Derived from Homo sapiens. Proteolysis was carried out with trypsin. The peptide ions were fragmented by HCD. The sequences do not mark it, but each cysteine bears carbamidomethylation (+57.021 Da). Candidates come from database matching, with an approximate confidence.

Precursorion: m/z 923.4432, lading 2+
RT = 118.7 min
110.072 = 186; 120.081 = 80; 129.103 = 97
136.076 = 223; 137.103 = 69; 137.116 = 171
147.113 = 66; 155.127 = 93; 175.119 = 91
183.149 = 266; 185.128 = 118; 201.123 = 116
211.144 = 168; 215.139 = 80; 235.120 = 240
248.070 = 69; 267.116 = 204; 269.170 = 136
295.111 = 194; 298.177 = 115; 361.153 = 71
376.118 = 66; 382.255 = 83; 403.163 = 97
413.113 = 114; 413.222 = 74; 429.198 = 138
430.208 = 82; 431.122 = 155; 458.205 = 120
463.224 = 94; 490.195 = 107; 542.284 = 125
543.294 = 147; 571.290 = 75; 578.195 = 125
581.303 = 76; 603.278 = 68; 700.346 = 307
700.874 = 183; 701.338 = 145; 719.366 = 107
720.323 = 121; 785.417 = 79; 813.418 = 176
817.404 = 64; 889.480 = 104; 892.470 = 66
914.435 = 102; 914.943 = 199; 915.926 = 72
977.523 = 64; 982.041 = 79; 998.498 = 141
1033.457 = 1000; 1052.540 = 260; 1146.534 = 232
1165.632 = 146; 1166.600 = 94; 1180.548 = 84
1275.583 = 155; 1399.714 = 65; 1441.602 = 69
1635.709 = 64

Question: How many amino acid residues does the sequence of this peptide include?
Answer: 18 residues.

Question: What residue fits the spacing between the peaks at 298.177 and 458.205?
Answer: Spacing 160.028 -> cysteine (C) with carbamidomethylation, residue mass 160.031.

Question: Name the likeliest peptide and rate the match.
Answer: PLSCLELPSEGAEGSGSR (prob. 99%)

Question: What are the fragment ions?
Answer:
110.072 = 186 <unknown>; 120.081 = 80 <unknown>; 129.103 = 97 <unknown>
136.076 = 223 <unknown>; 137.103 = 69 <unknown>; 137.116 = 171 <unknown>
147.113 = 66 <unknown>; 155.127 = 93 <unknown>; 175.119 = 91 <y1>
183.149 = 266 <a2>; 185.128 = 118 <unknown>; 201.123 = 116 <unknown>
211.144 = 168 <b2>; 215.139 = 80 <unknown>; 235.120 = 240 <unknown>
248.070 = 69 <unknown>; 267.116 = 204 <unknown>; 269.170 = 136 <unknown>
295.111 = 194 <unknown>; 298.177 = 115 <b3>; 361.153 = 71 <internal-LSC>
376.118 = 66 <unknown>; 382.255 = 83 <unknown>; 403.163 = 97 <internal-CLE>
413.113 = 114 <unknown>; 413.222 = 74 <unknown>; 429.198 = 138 <unknown>
430.208 = 82 <unknown>; 431.122 = 155 <unknown>; 458.205 = 120 <b4>
463.224 = 94 <y5>; 490.195 = 107 <internal-SCLE>; 542.284 = 125 <unknown>
543.294 = 147 <a5>; 571.290 = 75 <b5>; 578.195 = 125 <unknown>
581.303 = 76 <unknown>; 603.278 = 68 <unknown>; 700.346 = 307 <b6>
700.874 = 183 <unknown>; 701.338 = 145 <unknown>; 719.366 = 107 <unknown>
720.323 = 121 <y8>; 785.417 = 79 <a7>; 813.418 = 176 <b7>
817.404 = 64 <unknown>; 889.480 = 104 <unknown>; 892.470 = 66 <b8-H2O>
914.435 = 102 <prec-H2O²⁺>; 914.943 = 199 <prec-H2O²⁺+i>; 915.926 = 72 <unknown>
977.523 = 64 <unknown>; 982.041 = 79 <unknown>; 998.498 = 141 <unknown>
1033.457 = 1000 <y11>; 1052.540 = 260 <unknown>; 1146.534 = 232 <y12>
1165.632 = 146 <unknown>; 1166.600 = 94 <unknown>; 1180.548 = 84 <unknown>
1275.583 = 155 <y13>; 1399.714 = 65 <unknown>; 1441.602 = 69 <unknown>
1635.709 = 64 <y16>

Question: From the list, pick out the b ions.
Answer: b2, b3, b4, b5, b6 and b7.

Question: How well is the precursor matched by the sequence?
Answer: Theoretical m/z = 923.4360, thus error = +7.8 ppm.

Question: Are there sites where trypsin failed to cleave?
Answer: It has none.

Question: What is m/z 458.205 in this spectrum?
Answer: The ion b4 accounts for m/z 458.205: the first 4 residues (PLSC), charge 1+.